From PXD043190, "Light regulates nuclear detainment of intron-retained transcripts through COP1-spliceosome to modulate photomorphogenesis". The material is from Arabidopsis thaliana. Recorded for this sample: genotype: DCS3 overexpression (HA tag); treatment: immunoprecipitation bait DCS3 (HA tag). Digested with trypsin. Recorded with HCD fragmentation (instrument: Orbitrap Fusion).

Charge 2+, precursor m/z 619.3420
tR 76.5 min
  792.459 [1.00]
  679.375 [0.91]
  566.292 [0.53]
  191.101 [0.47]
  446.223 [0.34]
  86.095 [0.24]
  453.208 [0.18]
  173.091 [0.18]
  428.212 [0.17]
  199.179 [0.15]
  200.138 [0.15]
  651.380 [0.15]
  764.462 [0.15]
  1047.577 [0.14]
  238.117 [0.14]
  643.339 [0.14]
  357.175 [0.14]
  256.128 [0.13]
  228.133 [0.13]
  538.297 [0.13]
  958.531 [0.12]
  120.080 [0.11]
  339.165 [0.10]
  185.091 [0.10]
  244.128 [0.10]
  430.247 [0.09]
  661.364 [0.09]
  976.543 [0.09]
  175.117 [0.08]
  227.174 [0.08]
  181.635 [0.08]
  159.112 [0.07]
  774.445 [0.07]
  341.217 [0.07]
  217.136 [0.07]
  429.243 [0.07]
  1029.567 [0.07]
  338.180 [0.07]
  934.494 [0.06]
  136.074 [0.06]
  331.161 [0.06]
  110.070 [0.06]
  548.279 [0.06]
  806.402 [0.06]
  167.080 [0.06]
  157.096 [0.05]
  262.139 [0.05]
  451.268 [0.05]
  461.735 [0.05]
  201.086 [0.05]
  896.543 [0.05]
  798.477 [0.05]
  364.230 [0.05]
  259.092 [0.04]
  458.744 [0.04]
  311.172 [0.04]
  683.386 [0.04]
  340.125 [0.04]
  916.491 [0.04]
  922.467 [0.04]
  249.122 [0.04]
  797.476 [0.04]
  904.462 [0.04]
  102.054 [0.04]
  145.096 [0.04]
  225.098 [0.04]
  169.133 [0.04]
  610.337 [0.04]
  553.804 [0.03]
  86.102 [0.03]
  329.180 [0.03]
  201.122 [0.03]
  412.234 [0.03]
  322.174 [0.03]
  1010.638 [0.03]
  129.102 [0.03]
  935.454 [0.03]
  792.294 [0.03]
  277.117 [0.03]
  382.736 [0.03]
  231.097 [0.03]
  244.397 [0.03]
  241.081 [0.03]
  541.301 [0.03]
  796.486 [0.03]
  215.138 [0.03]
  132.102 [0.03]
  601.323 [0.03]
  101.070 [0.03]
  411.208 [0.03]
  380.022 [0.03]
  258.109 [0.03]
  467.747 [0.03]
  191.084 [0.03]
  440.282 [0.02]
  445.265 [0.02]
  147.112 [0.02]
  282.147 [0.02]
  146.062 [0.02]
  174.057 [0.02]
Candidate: LLDSHLIPSATA (99%)
Modified residues: none; Calculated monoisotopic mass: 1236.6714 Da; Precursor mass error: -1.6 ppm; Intensity explained: 69%; Backbone bonds with an ion: 6 of 11; Species: Arabidopsis thaliana; Neutral mass: 1236.669 Da; Specificity: one end was not made by the enzyme; Order not fixed by the main ion series: D3-H5, P8-S9, T11-A12
Fragment annotation:
- y2 +TA, 191.101
- y3 +A, 262.139
- y5 +PS, 446.223
- b2 +LL, 227.174
- b5 +DSH, 566.292
- b6 +L, 679.375
- b7 +I, 792.459
- b9 +PS, 976.543
- b10 +A, 1047.577
- y2-H2O, 173.091
- y3-H2O, 244.128
- y4-H2O, 331.161
- y5-H2O, 428.212
- y6-H2O, 541.301
- b5-H2O, 548.279
- b6-H2O, 661.364
- b7-H2O, 774.445
- b9-H2O, 958.531
- b10-H2O, 1029.567
- a2, 199.179
- a5, 538.297
- a6, 651.380
- a7, 764.462
- p-H2O^2+, 610.337
- int(PS-CO), 157.096
- int(PS-H2O), 167.080
- int(PS), 185.091
- int(SH), 225.098
- int(PSA-H2O), 238.117
- int(PSA), 256.128
- int(SHL), 338.180
- int(DSH), 340.125
- int(PSAT), 357.175
- int(HLI), 364.230
- int(SHLI), 451.268
- int(LDSH), 453.208
- imm L/I, 86.095
- imm H, 110.070